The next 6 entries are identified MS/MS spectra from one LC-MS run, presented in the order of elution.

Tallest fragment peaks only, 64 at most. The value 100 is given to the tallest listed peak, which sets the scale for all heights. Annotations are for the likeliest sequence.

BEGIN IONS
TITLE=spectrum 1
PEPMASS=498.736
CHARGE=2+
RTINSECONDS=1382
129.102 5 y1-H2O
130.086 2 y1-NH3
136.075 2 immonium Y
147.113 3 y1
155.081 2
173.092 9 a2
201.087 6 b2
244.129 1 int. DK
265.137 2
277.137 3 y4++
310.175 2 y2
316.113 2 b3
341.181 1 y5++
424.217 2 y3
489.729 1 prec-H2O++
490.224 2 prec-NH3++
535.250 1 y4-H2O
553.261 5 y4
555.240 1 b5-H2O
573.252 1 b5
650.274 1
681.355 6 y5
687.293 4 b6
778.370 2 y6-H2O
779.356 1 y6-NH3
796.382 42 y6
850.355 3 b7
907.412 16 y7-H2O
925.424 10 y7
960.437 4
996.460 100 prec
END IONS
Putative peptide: AEDKENYK, confident, 99%
Calculated mass: 995.4560 Da

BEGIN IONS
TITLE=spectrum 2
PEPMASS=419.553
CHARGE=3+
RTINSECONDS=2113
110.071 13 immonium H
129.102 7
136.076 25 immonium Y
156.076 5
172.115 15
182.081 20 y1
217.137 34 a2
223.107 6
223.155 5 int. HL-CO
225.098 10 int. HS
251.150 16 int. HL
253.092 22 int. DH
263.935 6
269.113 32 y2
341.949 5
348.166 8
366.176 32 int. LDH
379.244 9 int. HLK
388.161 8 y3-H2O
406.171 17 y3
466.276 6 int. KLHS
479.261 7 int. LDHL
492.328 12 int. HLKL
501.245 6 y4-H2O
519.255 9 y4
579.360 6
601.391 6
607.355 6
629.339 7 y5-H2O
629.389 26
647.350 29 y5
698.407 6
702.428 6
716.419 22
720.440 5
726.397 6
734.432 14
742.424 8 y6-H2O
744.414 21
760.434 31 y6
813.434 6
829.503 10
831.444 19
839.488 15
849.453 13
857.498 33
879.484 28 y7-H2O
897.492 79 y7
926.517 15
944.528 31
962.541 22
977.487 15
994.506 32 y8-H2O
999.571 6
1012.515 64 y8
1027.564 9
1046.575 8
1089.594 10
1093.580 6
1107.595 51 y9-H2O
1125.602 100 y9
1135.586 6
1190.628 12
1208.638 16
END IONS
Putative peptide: MLDHLKLHSY, confident, 99%
Calculated mass: 1255.6383 Da

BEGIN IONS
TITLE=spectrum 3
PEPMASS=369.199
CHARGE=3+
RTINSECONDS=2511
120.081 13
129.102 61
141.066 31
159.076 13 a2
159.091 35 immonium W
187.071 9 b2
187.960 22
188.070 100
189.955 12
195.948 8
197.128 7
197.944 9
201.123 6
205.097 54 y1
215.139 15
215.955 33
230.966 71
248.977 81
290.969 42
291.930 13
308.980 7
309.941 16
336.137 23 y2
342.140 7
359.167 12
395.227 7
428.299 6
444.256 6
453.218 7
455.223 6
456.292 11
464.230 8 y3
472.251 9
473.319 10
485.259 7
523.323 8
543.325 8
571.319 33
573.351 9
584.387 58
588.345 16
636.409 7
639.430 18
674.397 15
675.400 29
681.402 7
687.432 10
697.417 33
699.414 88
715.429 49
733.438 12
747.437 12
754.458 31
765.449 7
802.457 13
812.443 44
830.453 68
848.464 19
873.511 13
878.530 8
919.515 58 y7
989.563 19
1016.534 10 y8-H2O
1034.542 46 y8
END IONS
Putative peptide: ADSRIVKMW, confident, 99%
Calculated mass: 1104.5750 Da

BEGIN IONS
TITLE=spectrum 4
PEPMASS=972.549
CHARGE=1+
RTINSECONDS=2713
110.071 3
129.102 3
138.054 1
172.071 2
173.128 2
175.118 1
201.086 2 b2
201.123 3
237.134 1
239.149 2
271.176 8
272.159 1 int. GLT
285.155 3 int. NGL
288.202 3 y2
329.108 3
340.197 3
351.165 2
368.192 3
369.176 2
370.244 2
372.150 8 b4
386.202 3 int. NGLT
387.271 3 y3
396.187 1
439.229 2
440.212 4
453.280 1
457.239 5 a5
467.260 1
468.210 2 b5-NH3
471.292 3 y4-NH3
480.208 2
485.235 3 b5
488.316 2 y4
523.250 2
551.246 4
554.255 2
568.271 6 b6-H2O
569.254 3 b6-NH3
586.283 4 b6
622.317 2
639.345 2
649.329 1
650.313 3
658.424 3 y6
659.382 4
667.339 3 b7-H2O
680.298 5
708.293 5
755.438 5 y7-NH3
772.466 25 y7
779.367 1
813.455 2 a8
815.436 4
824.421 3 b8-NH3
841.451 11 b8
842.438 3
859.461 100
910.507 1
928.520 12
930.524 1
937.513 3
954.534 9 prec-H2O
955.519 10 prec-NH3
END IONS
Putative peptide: AENGLTVRL, confident, 99%
Calculated mass: 971.5400 Da

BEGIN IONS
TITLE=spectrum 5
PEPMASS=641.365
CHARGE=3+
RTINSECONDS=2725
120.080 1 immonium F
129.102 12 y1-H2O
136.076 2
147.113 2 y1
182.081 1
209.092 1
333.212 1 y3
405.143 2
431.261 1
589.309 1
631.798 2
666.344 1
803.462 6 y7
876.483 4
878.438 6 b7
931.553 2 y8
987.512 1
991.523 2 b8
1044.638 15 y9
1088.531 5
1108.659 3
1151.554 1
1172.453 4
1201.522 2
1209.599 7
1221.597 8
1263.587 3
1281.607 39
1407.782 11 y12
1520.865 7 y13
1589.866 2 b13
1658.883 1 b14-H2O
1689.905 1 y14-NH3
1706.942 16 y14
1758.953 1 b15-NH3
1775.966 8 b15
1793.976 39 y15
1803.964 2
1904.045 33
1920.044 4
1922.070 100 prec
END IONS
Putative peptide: KSWITFDLKNKEVSVK, confident, 99%
Calculated mass: 1921.0673 Da

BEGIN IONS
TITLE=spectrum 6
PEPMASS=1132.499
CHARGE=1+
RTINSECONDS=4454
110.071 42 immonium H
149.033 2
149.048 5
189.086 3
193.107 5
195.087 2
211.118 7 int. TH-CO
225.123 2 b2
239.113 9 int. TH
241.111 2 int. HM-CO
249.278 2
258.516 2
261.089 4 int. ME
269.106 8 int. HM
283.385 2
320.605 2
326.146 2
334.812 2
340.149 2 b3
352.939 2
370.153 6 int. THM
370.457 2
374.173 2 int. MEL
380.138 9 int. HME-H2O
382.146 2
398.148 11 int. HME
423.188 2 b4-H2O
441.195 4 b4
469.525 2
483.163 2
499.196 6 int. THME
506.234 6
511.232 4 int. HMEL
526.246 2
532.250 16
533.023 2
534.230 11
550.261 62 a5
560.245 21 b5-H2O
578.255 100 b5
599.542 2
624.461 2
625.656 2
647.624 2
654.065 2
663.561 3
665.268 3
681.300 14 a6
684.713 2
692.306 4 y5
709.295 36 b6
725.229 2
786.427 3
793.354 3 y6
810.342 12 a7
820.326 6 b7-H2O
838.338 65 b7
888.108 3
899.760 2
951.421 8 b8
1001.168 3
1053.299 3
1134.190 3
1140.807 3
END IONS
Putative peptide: (pyro)-QLDTHMELY, confident, 99%
Calculated mass: 1131.4907 Da

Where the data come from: Sampled organism(s): Homo sapiens. The study asks whether proteasome-catalyzed peptide cis-splicing generates HLA class I-bound HIV-1 epitopes on infected cells. HLA-I peptides were immunoprecipitated from HIV-1-infected and uninfected human cell lines (C8166 T cells and CD4.221 single HLA allele transfectants) and sequenced de novo by LC-MS/MS to find spliced viral peptides. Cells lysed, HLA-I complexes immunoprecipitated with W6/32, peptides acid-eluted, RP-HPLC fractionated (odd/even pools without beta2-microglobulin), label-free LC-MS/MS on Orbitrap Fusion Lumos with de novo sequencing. The sample: strain: C8166; material: T cell line cells; treatment: uninfected; extract: HLA class I-bound peptides (W6/32 immunoprecipitation). Data were acquired on peptides that had not been treated with a protease. Measured on Orbitrap Fusion Lumos.